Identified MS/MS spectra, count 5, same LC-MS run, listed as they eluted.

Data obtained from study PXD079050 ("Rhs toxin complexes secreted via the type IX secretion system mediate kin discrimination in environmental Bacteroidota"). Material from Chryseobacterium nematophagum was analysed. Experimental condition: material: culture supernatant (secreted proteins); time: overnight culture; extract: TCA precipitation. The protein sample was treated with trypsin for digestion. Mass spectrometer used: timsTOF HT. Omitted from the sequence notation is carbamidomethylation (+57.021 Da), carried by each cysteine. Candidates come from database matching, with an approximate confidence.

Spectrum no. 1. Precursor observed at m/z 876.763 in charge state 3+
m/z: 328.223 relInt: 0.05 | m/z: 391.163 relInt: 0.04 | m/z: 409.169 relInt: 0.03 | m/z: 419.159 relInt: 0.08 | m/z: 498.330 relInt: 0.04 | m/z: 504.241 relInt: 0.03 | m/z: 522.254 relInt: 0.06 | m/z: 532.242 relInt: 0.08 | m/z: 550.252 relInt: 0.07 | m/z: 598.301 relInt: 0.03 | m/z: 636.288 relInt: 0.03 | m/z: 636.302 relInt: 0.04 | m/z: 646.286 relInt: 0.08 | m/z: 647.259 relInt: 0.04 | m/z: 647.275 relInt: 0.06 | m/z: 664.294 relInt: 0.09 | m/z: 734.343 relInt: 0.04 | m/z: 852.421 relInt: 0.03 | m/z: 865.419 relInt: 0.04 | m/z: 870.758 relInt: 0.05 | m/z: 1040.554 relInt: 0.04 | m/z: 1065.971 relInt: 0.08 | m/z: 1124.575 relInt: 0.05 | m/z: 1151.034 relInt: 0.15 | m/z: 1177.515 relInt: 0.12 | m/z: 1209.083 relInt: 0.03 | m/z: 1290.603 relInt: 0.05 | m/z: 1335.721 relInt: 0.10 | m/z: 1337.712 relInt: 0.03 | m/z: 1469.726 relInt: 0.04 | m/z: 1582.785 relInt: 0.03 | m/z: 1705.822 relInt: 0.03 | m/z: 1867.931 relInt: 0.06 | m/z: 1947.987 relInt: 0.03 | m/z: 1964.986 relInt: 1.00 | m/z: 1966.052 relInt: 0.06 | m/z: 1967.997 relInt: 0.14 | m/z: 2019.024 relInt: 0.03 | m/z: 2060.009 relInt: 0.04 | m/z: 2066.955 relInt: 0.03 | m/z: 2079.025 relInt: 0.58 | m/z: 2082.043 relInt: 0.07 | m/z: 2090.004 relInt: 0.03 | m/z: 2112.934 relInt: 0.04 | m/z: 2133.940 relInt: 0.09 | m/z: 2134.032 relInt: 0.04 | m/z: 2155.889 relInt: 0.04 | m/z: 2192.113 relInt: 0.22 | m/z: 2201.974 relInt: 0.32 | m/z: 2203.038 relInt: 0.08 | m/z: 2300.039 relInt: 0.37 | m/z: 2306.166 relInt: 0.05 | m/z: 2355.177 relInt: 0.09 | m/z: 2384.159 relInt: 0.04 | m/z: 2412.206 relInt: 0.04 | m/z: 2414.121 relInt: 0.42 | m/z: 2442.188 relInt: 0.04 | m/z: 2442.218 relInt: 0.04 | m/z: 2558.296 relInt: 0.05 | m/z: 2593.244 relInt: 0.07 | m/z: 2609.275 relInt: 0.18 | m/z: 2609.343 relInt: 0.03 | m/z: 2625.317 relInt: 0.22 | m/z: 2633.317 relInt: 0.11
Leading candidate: EGSYLNPGDILTFTNEKIEGDSTK (90%)
Formula: C114H178N28O43; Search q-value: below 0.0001; Observed mass: 2627.267 Da
Ions assigned:
m/z: 328.223 relInt: 0.05 assignment: int ILT | m/z: 391.163 relInt: 0.04 assignment: ? | m/z: 409.169 relInt: 0.03 assignment: ? | m/z: 419.159 relInt: 0.08 assignment: b4-H2O | m/z: 498.330 relInt: 0.04 assignment: ? | m/z: 504.241 relInt: 0.03 assignment: ? | m/z: 522.254 relInt: 0.06 assignment: a5 | m/z: 532.242 relInt: 0.08 assignment: b5-H2O | m/z: 550.252 relInt: 0.07 assignment: b5 | m/z: 598.301 relInt: 0.03 assignment: ? | m/z: 636.288 relInt: 0.03 assignment: y6 | m/z: 636.302 relInt: 0.04 assignment: a6 | m/z: 646.286 relInt: 0.08 assignment: b6-H2O | m/z: 647.259 relInt: 0.04 assignment: ? | m/z: 647.275 relInt: 0.06 assignment: b6-NH3 | m/z: 664.294 relInt: 0.09 assignment: b6 | m/z: 734.343 relInt: 0.04 assignment: ? | m/z: 852.421 relInt: 0.03 assignment: ? | m/z: 865.419 relInt: 0.04 assignment: ? | m/z: 870.758 relInt: 0.05 assignment: prec-H2O³⁺ | m/z: 1040.554 relInt: 0.04 assignment: ? | m/z: 1065.971 relInt: 0.08 assignment: ? | m/z: 1124.575 relInt: 0.05 assignment: ? | m/z: 1151.034 relInt: 0.15 assignment: ? | m/z: 1177.515 relInt: 0.12 assignment: ? | m/z: 1209.083 relInt: 0.03 assignment: ? | m/z: 1290.603 relInt: 0.05 assignment: ? | m/z: 1335.721 relInt: 0.10 assignment: ? | m/z: 1337.712 relInt: 0.03 assignment: ? | m/z: 1469.726 relInt: 0.04 assignment: y13 | m/z: 1582.785 relInt: 0.03 assignment: y14 | m/z: 1705.822 relInt: 0.03 assignment: ? | m/z: 1867.931 relInt: 0.06 assignment: y17 | m/z: 1947.987 relInt: 0.03 assignment: ? | m/z: 1964.986 relInt: 1.00 assignment: y18 | m/z: 1966.052 relInt: 0.06 assignment: ? | m/z: 1967.997 relInt: 0.14 assignment: ? | m/z: 2019.024 relInt: 0.03 assignment: ? | m/z: 2060.009 relInt: 0.04 assignment: ? | m/z: 2066.955 relInt: 0.03 assignment: ? | m/z: 2079.025 relInt: 0.58 assignment: y19 | m/z: 2082.043 relInt: 0.07 assignment: ? | m/z: 2090.004 relInt: 0.03 assignment: ? | m/z: 2112.934 relInt: 0.04 assignment: ? | m/z: 2133.940 relInt: 0.09 assignment: ? | m/z: 2134.032 relInt: 0.04 assignment: ? | m/z: 2155.889 relInt: 0.04 assignment: ? | m/z: 2192.113 relInt: 0.22 assignment: y20 | m/z: 2201.974 relInt: 0.32 assignment: ? | m/z: 2203.038 relInt: 0.08 assignment: ? | m/z: 2300.039 relInt: 0.37 assignment: ? | m/z: 2306.166 relInt: 0.05 assignment: ? | m/z: 2355.177 relInt: 0.09 assignment: y21 | m/z: 2384.159 relInt: 0.04 assignment: ? | m/z: 2412.206 relInt: 0.04 assignment: ? | m/z: 2414.121 relInt: 0.42 assignment: ? | m/z: 2442.188 relInt: 0.04 assignment: ? | m/z: 2442.218 relInt: 0.04 assignment: y22 | m/z: 2558.296 relInt: 0.05 assignment: ? | m/z: 2593.244 relInt: 0.07 assignment: ? | m/z: 2609.275 relInt: 0.18 assignment: ? | m/z: 2609.343 relInt: 0.03 assignment: ? | m/z: 2625.317 relInt: 0.22 assignment: ? | m/z: 2633.317 relInt: 0.11 assignment: ?

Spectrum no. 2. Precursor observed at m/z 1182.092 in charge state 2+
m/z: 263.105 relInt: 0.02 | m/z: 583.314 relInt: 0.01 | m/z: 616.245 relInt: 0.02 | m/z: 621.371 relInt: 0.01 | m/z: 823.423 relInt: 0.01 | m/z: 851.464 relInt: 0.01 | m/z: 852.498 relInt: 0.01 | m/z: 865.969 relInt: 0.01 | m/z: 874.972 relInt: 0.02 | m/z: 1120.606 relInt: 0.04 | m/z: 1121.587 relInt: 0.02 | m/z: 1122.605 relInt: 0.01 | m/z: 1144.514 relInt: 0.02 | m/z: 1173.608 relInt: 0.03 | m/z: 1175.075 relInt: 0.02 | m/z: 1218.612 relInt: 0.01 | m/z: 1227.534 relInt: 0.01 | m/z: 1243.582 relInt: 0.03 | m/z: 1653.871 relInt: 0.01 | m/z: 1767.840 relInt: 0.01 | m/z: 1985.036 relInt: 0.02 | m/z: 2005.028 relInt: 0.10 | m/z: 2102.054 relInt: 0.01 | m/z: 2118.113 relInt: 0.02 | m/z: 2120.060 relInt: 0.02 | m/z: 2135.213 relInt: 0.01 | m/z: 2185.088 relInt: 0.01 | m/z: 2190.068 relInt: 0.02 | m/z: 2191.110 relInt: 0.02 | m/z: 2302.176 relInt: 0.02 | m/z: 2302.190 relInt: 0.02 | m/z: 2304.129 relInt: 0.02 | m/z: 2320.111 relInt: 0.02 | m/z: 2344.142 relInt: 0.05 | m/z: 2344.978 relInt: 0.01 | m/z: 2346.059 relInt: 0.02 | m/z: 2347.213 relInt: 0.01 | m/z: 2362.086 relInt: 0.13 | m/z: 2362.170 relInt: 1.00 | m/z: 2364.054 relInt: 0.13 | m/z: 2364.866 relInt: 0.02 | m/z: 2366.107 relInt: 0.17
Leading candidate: TAADPCPNGFIVPSISDYAVLR (90%)
Formula: C105H163N27O33S; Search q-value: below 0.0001; Observed mass: 2362.169 Da
Ions assigned:
m/z: 263.105 relInt: 0.02 assignment: ? | m/z: 583.314 relInt: 0.01 assignment: ? | m/z: 616.245 relInt: 0.02 assignment: b6 | m/z: 621.371 relInt: 0.01 assignment: y5 | m/z: 823.423 relInt: 0.01 assignment: ? | m/z: 851.464 relInt: 0.01 assignment: ? | m/z: 852.498 relInt: 0.01 assignment: ? | m/z: 865.969 relInt: 0.01 assignment: y16-NH3²⁺ | m/z: 874.972 relInt: 0.02 assignment: ? | m/z: 1120.606 relInt: 0.04 assignment: y10 | m/z: 1121.587 relInt: 0.02 assignment: ? | m/z: 1122.605 relInt: 0.01 assignment: ? | m/z: 1144.514 relInt: 0.02 assignment: b11 | m/z: 1173.608 relInt: 0.03 assignment: ? | m/z: 1175.075 relInt: 0.02 assignment: ? | m/z: 1218.612 relInt: 0.01 assignment: ? | m/z: 1227.534 relInt: 0.01 assignment: ? | m/z: 1243.582 relInt: 0.03 assignment: b12 | m/z: 1653.871 relInt: 0.01 assignment: ? | m/z: 1767.840 relInt: 0.01 assignment: ? | m/z: 1985.036 relInt: 0.02 assignment: ? | m/z: 2005.028 relInt: 0.10 assignment: y18 | m/z: 2102.054 relInt: 0.01 assignment: y19-H2O | m/z: 2118.113 relInt: 0.02 assignment: ? | m/z: 2120.060 relInt: 0.02 assignment: y19 | m/z: 2135.213 relInt: 0.01 assignment: ? | m/z: 2185.088 relInt: 0.01 assignment: ? | m/z: 2190.068 relInt: 0.02 assignment: ? | m/z: 2191.110 relInt: 0.02 assignment: y20 | m/z: 2302.176 relInt: 0.02 assignment: ? | m/z: 2302.190 relInt: 0.02 assignment: ? | m/z: 2304.129 relInt: 0.02 assignment: ? | m/z: 2320.111 relInt: 0.02 assignment: ? | m/z: 2344.142 relInt: 0.05 assignment: ? | m/z: 2344.978 relInt: 0.01 assignment: ? | m/z: 2346.059 relInt: 0.02 assignment: ? | m/z: 2347.213 relInt: 0.01 assignment: ? | m/z: 2362.086 relInt: 0.13 assignment: ? | m/z: 2362.170 relInt: 1.00 assignment: ? | m/z: 2364.054 relInt: 0.13 assignment: ? | m/z: 2364.866 relInt: 0.02 assignment: ? | m/z: 2366.107 relInt: 0.17 assignment: ?

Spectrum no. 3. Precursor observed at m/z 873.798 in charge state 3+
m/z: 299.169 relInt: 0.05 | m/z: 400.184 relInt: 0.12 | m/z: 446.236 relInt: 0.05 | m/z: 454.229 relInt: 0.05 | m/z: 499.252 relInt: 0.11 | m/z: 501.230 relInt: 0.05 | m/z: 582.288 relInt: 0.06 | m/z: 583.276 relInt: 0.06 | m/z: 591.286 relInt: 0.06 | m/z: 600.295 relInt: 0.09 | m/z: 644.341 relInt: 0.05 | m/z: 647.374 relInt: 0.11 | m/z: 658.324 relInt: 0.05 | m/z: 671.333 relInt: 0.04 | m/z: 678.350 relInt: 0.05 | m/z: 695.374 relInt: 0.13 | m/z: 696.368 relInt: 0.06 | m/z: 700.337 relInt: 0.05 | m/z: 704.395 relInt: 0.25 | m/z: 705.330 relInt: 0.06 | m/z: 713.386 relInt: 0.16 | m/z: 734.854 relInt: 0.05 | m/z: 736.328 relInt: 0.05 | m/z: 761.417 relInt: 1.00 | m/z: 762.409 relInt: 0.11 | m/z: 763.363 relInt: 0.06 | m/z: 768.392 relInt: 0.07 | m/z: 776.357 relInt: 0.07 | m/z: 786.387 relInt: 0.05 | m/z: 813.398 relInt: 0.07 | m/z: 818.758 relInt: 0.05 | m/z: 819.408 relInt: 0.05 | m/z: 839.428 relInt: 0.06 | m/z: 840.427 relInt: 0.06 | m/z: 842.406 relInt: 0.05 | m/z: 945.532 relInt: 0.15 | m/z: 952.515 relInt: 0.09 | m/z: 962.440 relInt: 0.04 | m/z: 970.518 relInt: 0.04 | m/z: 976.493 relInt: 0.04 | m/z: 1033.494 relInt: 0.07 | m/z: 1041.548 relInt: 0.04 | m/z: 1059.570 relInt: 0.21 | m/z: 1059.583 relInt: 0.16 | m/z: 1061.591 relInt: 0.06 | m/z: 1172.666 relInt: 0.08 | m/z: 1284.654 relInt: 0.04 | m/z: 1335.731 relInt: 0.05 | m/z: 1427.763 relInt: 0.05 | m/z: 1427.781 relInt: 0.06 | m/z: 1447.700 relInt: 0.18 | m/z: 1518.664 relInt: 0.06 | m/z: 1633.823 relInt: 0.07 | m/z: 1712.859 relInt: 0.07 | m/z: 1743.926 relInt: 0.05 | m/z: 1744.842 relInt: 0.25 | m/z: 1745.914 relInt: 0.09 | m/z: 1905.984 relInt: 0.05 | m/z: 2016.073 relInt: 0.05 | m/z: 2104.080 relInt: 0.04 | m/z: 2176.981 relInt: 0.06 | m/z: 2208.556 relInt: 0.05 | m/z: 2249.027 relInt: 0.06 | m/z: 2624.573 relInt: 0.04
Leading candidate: VDANVTIGSIADQYINAIGGSTALQK (99%)
Formula: C113H187N31O40; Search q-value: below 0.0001; Observed mass: 2618.372 Da
Ions assigned:
m/z: 299.169 relInt: 0.05 assignment: ? | m/z: 400.184 relInt: 0.12 assignment: b4 | m/z: 446.236 relInt: 0.05 assignment: ? | m/z: 454.229 relInt: 0.05 assignment: ? | m/z: 499.252 relInt: 0.11 assignment: b5 | m/z: 501.230 relInt: 0.05 assignment: ? | m/z: 582.288 relInt: 0.06 assignment: b6-H2O | m/z: 583.276 relInt: 0.06 assignment: b6-NH3 | m/z: 591.286 relInt: 0.06 assignment: ? | m/z: 600.295 relInt: 0.09 assignment: b6 | m/z: 644.341 relInt: 0.05 assignment: ? | m/z: 647.374 relInt: 0.11 assignment: y6 | m/z: 658.324 relInt: 0.05 assignment: ? | m/z: 671.333 relInt: 0.04 assignment: ? | m/z: 678.350 relInt: 0.05 assignment: ? | m/z: 695.374 relInt: 0.13 assignment: b7-H2O | m/z: 696.368 relInt: 0.06 assignment: ? | m/z: 700.337 relInt: 0.05 assignment: ? | m/z: 704.395 relInt: 0.25 assignment: y7 | m/z: 705.330 relInt: 0.06 assignment: ? | m/z: 713.386 relInt: 0.16 assignment: b7 | m/z: 734.854 relInt: 0.05 assignment: ? | m/z: 736.328 relInt: 0.05 assignment: ? | m/z: 761.417 relInt: 1.00 assignment: y8 | m/z: 762.409 relInt: 0.11 assignment: ? | m/z: 763.363 relInt: 0.06 assignment: ? | m/z: 768.392 relInt: 0.07 assignment: ? | m/z: 776.357 relInt: 0.07 assignment: ? | m/z: 786.387 relInt: 0.05 assignment: ? | m/z: 813.398 relInt: 0.07 assignment: ? | m/z: 818.758 relInt: 0.05 assignment: ? | m/z: 819.408 relInt: 0.05 assignment: ? | m/z: 839.428 relInt: 0.06 assignment: b9-H2O | m/z: 840.427 relInt: 0.06 assignment: b9-H2O M+1 | m/z: 842.406 relInt: 0.05 assignment: ? | m/z: 945.532 relInt: 0.15 assignment: y10 | m/z: 952.515 relInt: 0.09 assignment: b10-H2O | m/z: 962.440 relInt: 0.04 assignment: ? | m/z: 970.518 relInt: 0.04 assignment: b10 | m/z: 976.493 relInt: 0.04 assignment: ? | m/z: 1033.494 relInt: 0.07 assignment: ? | m/z: 1041.548 relInt: 0.04 assignment: b11 | m/z: 1059.570 relInt: 0.21 assignment: ? | m/z: 1059.583 relInt: 0.16 assignment: y11 | m/z: 1061.591 relInt: 0.06 assignment: ? | m/z: 1172.666 relInt: 0.08 assignment: y12 | m/z: 1284.654 relInt: 0.04 assignment: b13 | m/z: 1335.731 relInt: 0.05 assignment: y13 | m/z: 1427.763 relInt: 0.05 assignment: ? | m/z: 1427.781 relInt: 0.06 assignment: ? | m/z: 1447.700 relInt: 0.18 assignment: b14 | m/z: 1518.664 relInt: 0.06 assignment: ? | m/z: 1633.823 relInt: 0.07 assignment: ? | m/z: 1712.859 relInt: 0.07 assignment: ? | m/z: 1743.926 relInt: 0.05 assignment: ? | m/z: 1744.842 relInt: 0.25 assignment: ? | m/z: 1745.914 relInt: 0.09 assignment: y17-NH3 | m/z: 1905.984 relInt: 0.05 assignment: ? | m/z: 2016.073 relInt: 0.05 assignment: ? | m/z: 2104.080 relInt: 0.04 assignment: y21-NH3 | m/z: 2176.981 relInt: 0.06 assignment: ? | m/z: 2208.556 relInt: 0.05 assignment: ? | m/z: 2249.027 relInt: 0.06 assignment: ? | m/z: 2624.573 relInt: 0.04 assignment: ?

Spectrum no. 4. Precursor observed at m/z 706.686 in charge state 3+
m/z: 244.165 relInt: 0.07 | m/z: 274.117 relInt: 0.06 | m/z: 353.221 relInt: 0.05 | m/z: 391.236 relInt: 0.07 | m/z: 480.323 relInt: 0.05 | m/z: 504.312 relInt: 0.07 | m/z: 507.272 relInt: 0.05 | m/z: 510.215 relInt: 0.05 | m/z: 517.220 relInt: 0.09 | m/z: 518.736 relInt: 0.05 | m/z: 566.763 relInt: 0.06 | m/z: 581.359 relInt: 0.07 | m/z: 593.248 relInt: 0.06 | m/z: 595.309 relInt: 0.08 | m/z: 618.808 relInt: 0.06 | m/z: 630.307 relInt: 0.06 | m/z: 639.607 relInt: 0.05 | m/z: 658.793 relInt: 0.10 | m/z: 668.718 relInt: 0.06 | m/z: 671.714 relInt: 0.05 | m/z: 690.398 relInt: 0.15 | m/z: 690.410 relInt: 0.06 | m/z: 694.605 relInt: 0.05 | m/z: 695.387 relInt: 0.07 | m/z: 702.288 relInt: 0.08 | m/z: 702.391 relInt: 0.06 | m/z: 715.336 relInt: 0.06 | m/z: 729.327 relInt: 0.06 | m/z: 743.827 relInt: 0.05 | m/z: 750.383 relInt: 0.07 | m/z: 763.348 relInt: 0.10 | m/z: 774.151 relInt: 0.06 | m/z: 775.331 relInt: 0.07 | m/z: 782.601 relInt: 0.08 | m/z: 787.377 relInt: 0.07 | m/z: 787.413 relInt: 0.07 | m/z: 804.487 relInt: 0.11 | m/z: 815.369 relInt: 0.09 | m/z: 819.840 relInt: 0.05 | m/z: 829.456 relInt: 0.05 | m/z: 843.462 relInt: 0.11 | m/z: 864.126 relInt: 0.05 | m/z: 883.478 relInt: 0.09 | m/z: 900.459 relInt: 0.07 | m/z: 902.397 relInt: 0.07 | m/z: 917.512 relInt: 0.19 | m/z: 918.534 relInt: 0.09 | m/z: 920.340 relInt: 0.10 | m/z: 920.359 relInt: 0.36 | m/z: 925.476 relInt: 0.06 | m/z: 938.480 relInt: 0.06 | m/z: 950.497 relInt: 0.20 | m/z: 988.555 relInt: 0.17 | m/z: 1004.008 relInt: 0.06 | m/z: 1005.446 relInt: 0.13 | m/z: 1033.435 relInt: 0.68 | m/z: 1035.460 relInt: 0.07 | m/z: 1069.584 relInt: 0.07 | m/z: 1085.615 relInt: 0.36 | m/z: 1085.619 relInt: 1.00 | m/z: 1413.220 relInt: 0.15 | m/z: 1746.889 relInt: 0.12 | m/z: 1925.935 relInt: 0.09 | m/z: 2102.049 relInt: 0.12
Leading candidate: SMDWRDEIPANLWIFPK (99%)
Formula: C99H144N24O26S; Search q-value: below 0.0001; Observed mass: 2117.036 Da
Ions assigned:
m/z: 244.165 relInt: 0.07 assignment: y2 | m/z: 274.117 relInt: 0.06 assignment: ? | m/z: 353.221 relInt: 0.05 assignment: ? | m/z: 391.236 relInt: 0.07 assignment: y3 | m/z: 480.323 relInt: 0.05 assignment: ? | m/z: 504.312 relInt: 0.07 assignment: y4 | m/z: 507.272 relInt: 0.05 assignment: ? | m/z: 510.215 relInt: 0.05 assignment: ? | m/z: 517.220 relInt: 0.09 assignment: b8²⁺ | m/z: 518.736 relInt: 0.05 assignment: ? | m/z: 566.763 relInt: 0.06 assignment: ? | m/z: 581.359 relInt: 0.07 assignment: ? | m/z: 593.248 relInt: 0.06 assignment: ? | m/z: 595.309 relInt: 0.08 assignment: ? | m/z: 618.808 relInt: 0.06 assignment: ? | m/z: 630.307 relInt: 0.06 assignment: ? | m/z: 639.607 relInt: 0.05 assignment: ? | m/z: 658.793 relInt: 0.10 assignment: ? | m/z: 668.718 relInt: 0.06 assignment: ? | m/z: 671.714 relInt: 0.05 assignment: ? | m/z: 690.398 relInt: 0.15 assignment: y5 | m/z: 690.410 relInt: 0.06 assignment: ? | m/z: 694.605 relInt: 0.05 assignment: ? | m/z: 695.387 relInt: 0.07 assignment: int PANLWI | m/z: 702.288 relInt: 0.08 assignment: ? | m/z: 702.391 relInt: 0.06 assignment: ? | m/z: 715.336 relInt: 0.06 assignment: ? | m/z: 729.327 relInt: 0.06 assignment: ? | m/z: 743.827 relInt: 0.05 assignment: ? | m/z: 750.383 relInt: 0.07 assignment: ? | m/z: 763.348 relInt: 0.10 assignment: ? | m/z: 774.151 relInt: 0.06 assignment: ? | m/z: 775.331 relInt: 0.07 assignment: ? | m/z: 782.601 relInt: 0.08 assignment: ? | m/z: 787.377 relInt: 0.07 assignment: ? | m/z: 787.413 relInt: 0.07 assignment: ? | m/z: 804.487 relInt: 0.11 assignment: ? | m/z: 815.369 relInt: 0.09 assignment: ? | m/z: 819.840 relInt: 0.05 assignment: ? | m/z: 829.456 relInt: 0.05 assignment: ? | m/z: 843.462 relInt: 0.11 assignment: ? | m/z: 864.126 relInt: 0.05 assignment: ? | m/z: 883.478 relInt: 0.09 assignment: ? | m/z: 900.459 relInt: 0.07 assignment: ? | m/z: 902.397 relInt: 0.07 assignment: ? | m/z: 917.512 relInt: 0.19 assignment: y7 | m/z: 918.534 relInt: 0.09 assignment: ? | m/z: 920.340 relInt: 0.10 assignment: ? | m/z: 920.359 relInt: 0.36 assignment: b7 | m/z: 925.476 relInt: 0.06 assignment: ? | m/z: 938.480 relInt: 0.06 assignment: ? | m/z: 950.497 relInt: 0.20 assignment: y15²⁺ | m/z: 988.555 relInt: 0.17 assignment: y8 | m/z: 1004.008 relInt: 0.06 assignment: ? | m/z: 1005.446 relInt: 0.13 assignment: a8 | m/z: 1033.435 relInt: 0.68 assignment: b8 | m/z: 1035.460 relInt: 0.07 assignment: ? | m/z: 1069.584 relInt: 0.07 assignment: ? | m/z: 1085.615 relInt: 0.36 assignment: y9 | m/z: 1085.619 relInt: 1.00 assignment: ? | m/z: 1413.220 relInt: 0.15 assignment: ? | m/z: 1746.889 relInt: 0.12 assignment: ? | m/z: 1925.935 relInt: 0.09 assignment: ? | m/z: 2102.049 relInt: 0.12 assignment: ?

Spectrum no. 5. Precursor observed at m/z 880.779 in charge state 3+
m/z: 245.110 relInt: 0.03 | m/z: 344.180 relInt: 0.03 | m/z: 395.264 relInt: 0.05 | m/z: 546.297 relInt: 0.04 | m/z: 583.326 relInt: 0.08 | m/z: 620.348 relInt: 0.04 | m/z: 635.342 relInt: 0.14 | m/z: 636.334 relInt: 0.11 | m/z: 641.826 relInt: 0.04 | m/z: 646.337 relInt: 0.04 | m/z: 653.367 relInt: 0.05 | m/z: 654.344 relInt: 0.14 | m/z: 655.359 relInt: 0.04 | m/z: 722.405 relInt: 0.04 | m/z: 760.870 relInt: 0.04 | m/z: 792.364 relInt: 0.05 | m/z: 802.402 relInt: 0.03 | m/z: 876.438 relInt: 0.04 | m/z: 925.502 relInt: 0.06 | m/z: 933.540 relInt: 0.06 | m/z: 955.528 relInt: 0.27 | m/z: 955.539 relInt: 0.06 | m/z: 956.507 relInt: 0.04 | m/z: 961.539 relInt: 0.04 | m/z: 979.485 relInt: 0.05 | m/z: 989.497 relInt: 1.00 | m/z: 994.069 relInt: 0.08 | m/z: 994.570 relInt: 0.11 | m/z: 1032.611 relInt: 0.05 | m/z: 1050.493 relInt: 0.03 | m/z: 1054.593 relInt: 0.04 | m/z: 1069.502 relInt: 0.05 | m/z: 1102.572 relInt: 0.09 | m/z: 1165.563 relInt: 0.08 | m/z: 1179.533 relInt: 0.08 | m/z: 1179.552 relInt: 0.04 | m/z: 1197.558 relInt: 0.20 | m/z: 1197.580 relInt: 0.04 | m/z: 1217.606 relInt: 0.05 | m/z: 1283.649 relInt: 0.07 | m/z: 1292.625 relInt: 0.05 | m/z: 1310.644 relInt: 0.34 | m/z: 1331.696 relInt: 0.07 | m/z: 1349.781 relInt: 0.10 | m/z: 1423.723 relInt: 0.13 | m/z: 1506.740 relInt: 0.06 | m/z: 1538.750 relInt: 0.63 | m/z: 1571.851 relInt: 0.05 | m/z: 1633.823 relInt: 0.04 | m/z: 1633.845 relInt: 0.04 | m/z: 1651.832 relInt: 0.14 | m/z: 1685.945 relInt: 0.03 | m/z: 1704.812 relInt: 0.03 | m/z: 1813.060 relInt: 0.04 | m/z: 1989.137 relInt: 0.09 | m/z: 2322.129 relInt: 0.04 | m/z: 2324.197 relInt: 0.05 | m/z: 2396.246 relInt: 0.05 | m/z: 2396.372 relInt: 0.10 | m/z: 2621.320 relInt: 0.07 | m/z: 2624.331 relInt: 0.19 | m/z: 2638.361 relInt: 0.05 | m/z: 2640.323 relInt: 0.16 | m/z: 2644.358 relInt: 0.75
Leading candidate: EDAFDIHIQQILDLPM[Oxidation]VDAEAIK (90%)
Formula: C117H186N28O39S; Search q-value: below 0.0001; Observed mass: 2639.315 Da
Ions assigned:
m/z: 245.110 relInt: 0.03 assignment: ? | m/z: 344.180 relInt: 0.03 assignment: ? | m/z: 395.264 relInt: 0.05 assignment: ? | m/z: 546.297 relInt: 0.04 assignment: ? | m/z: 583.326 relInt: 0.08 assignment: ? | m/z: 620.348 relInt: 0.04 assignment: ? | m/z: 635.342 relInt: 0.14 assignment: ? | m/z: 636.334 relInt: 0.11 assignment: ? | m/z: 641.826 relInt: 0.04 assignment: ? | m/z: 646.337 relInt: 0.04 assignment: y6 | m/z: 653.367 relInt: 0.05 assignment: ? | m/z: 654.344 relInt: 0.14 assignment: ? | m/z: 655.359 relInt: 0.04 assignment: ? | m/z: 722.405 relInt: 0.04 assignment: y13²⁺ | m/z: 760.870 relInt: 0.04 assignment: b13-H2O²⁺ | m/z: 792.364 relInt: 0.05 assignment: ? | m/z: 802.402 relInt: 0.03 assignment: ? | m/z: 876.438 relInt: 0.04 assignment: ? | m/z: 925.502 relInt: 0.06 assignment: y9-CH4SO | m/z: 933.540 relInt: 0.06 assignment: ? | m/z: 955.528 relInt: 0.27 assignment: ? | m/z: 955.539 relInt: 0.06 assignment: ? | m/z: 956.507 relInt: 0.04 assignment: ? | m/z: 961.539 relInt: 0.04 assignment: ? | m/z: 979.485 relInt: 0.05 assignment: ? | m/z: 989.497 relInt: 1.00 assignment: y9 | m/z: 994.069 relInt: 0.08 assignment: ? | m/z: 994.570 relInt: 0.11 assignment: ? | m/z: 1032.611 relInt: 0.05 assignment: ? | m/z: 1050.493 relInt: 0.03 assignment: ? | m/z: 1054.593 relInt: 0.04 assignment: ? | m/z: 1069.502 relInt: 0.05 assignment: b9 | m/z: 1102.572 relInt: 0.09 assignment: y10 | m/z: 1165.563 relInt: 0.08 assignment: ? | m/z: 1179.533 relInt: 0.08 assignment: ? | m/z: 1179.552 relInt: 0.04 assignment: b10-H2O | m/z: 1197.558 relInt: 0.20 assignment: b10 | m/z: 1197.580 relInt: 0.04 assignment: ? | m/z: 1217.606 relInt: 0.05 assignment: y11 | m/z: 1283.649 relInt: 0.07 assignment: ? | m/z: 1292.625 relInt: 0.05 assignment: b11-H2O | m/z: 1310.644 relInt: 0.34 assignment: b11 | m/z: 1331.696 relInt: 0.07 assignment: ? | m/z: 1349.781 relInt: 0.10 assignment: ? | m/z: 1423.723 relInt: 0.13 assignment: b12 | m/z: 1506.740 relInt: 0.06 assignment: ? | m/z: 1538.750 relInt: 0.63 assignment: b13 | m/z: 1571.851 relInt: 0.05 assignment: y14 | m/z: 1633.823 relInt: 0.04 assignment: b14-H2O | m/z: 1633.845 relInt: 0.04 assignment: ? | m/z: 1651.832 relInt: 0.14 assignment: b14 | m/z: 1685.945 relInt: 0.03 assignment: ? | m/z: 1704.812 relInt: 0.03 assignment: ? | m/z: 1813.060 relInt: 0.04 assignment: ? | m/z: 1989.137 relInt: 0.09 assignment: ? | m/z: 2322.129 relInt: 0.04 assignment: ? | m/z: 2324.197 relInt: 0.05 assignment: ? | m/z: 2396.246 relInt: 0.05 assignment: y21 | m/z: 2396.372 relInt: 0.10 assignment: ? | m/z: 2621.320 relInt: 0.07 assignment: ? | m/z: 2624.331 relInt: 0.19 assignment: ? | m/z: 2638.361 relInt: 0.05 assignment: ? | m/z: 2640.323 relInt: 0.16 assignment: prec | m/z: 2644.358 relInt: 0.75 assignment: ?